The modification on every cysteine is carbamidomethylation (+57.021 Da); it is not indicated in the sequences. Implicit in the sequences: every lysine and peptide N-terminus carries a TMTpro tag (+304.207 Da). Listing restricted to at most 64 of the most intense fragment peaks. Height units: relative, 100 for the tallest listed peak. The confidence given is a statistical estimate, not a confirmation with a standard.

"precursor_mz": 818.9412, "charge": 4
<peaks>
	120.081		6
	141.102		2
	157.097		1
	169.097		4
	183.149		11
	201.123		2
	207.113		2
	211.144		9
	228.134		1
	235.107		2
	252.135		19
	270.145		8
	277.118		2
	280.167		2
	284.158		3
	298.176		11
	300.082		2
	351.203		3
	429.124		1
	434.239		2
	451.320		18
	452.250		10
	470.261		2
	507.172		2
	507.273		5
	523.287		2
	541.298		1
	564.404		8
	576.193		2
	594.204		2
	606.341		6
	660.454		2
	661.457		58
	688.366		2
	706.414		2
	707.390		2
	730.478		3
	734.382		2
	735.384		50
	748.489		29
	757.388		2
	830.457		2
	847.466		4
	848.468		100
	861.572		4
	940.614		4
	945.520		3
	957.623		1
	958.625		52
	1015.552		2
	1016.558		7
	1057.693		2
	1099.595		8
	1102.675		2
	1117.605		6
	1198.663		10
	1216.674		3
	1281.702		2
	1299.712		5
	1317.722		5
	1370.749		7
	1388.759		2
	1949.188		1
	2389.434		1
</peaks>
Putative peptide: SDVEIPATVTAFSFEDDSVPLSPLK (prob. 0.99)
Chemical formula: C136[13C]14H236N28[15N]4O48 | Calculated mass: 3271.7361 Da | Explained intensity: 91% | Backbone bonds with an ion: 17 of 24 | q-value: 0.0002 | Source protein: Gamma-adducin (Add3, Q62847) | Position in protein: 402-426 | Organism: Rattus norvegicus | Neutral mass: 3271.736 Da | Order not shown by the fragments: S1-D2, F12-S18
Peak annotations: 120.081 -> imm. F | 141.102 -> PA-CO internal | 169.097 -> PA internal | 183.149 -> IP-CO internal | 201.123 -> TV internal | 207.113 -> FS-CO internal | 211.144 -> IP internal | 235.107 -> FS internal | 252.135 -> PAT-H2O internal | 270.145 -> PAT internal | 277.118 -> FE internal | 280.167 -> PLS-H2O internal | 284.158 -> SVP internal | 298.176 -> PLS internal | 451.320 -> y1 | 470.261 -> PATVT internal | 507.172 -> FEDD internal | 507.273 -> b2 | 541.298 -> PATVTA internal | 564.404 -> y2 | 606.341 -> b3 | 661.457 -> y3 | 707.390 -> a4 | 730.478 -> y4-H2O | 735.384 -> b4 | 748.489 -> y4 | 830.457 -> b5-H2O | 848.468 -> b5 | 861.572 -> y5 | 940.614 -> y6-H2O | 945.520 -> b6 | 958.625 -> y6 | 1016.558 -> b7 | 1057.693 -> y7 | 1099.595 -> b8-H2O | 1117.605 -> b8 | 1198.663 -> b9-H2O | 1216.674 -> b9 | 1299.712 -> b10-H2O | 1317.722 -> b10 | 1370.749 -> b11-H2O | 1388.759 -> b11

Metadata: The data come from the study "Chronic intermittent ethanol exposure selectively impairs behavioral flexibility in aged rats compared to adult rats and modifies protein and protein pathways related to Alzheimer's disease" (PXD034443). Sample origin: Rattus norvegicus. Conditions of this sample: material: hippocampus; time: aged (70 weeks old at start); tmt mix: ethanol gavage and water gavage rats; fraction: 23. The peptides result from digestion with trypsin. Which instrument? Q Exactive HF.